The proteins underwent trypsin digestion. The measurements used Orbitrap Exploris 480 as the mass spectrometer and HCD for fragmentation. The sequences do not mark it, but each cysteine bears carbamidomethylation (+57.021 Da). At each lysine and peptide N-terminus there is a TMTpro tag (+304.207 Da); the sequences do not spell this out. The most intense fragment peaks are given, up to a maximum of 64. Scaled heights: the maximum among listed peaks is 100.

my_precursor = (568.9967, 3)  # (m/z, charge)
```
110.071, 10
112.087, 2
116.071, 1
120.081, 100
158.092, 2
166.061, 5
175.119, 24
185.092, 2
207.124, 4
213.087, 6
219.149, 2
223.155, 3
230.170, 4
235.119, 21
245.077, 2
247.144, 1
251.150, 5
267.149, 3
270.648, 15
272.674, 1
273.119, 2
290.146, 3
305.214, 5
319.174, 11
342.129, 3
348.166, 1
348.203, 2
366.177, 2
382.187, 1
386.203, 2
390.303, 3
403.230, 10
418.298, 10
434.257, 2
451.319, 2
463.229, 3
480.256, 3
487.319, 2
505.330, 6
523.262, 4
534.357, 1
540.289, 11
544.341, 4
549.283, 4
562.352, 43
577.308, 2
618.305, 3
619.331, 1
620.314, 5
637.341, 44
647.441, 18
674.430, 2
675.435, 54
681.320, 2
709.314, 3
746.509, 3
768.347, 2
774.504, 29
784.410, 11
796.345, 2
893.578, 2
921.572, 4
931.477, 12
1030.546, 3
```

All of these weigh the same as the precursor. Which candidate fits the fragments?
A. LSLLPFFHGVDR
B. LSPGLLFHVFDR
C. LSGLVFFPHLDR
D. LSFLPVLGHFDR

C
b and y ions matched: 4 for A, 4 for B, 16 for C and 4 for D.

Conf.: 99%
Assignments: 175.119 [y1+], 290.146 [y2+], 403.230 [y3+], 540.289 [y4+], 270.648 [y4++], 637.341 [y5+], 319.174 [y5++], 784.410 [y6+], 931.477 [y7+], 1030.546 [y8+], 418.298 [b1+], 505.330 [b2+], 562.352 [b3+], 675.435 [b4+], 774.504 [b5+], 921.572 [b6+], 158.092 [y1-NH3+], 273.119 [y2-NH3+], 386.203 [y3-NH3+], 523.262 [y4-NH3+], 619.331 [y5-H2O+], 620.314 [y5-NH3+], 487.319 [b2-H2O+], 544.341 [b3-H2O+], 390.303 [a1+], 534.357 [a3+], 647.441 [a4+], 746.509 [a5+], 893.578 [a6+], 207.124 [int(PH-CO)], 219.149 [int(VF-CO)], 223.155 [int(HL-CO)], 235.119 [int(PH)], 247.144 [int(VF)], 251.150 [int(HL)], 348.203 [int(PHL)], 366.177 [int(HLD)], 382.187 [int(FPH)], 463.229 [int(PHLD)], 110.071 [immonium H], 112.087 [immonium R-NH3], 120.081 [immonium F], 305.214 [tag ion]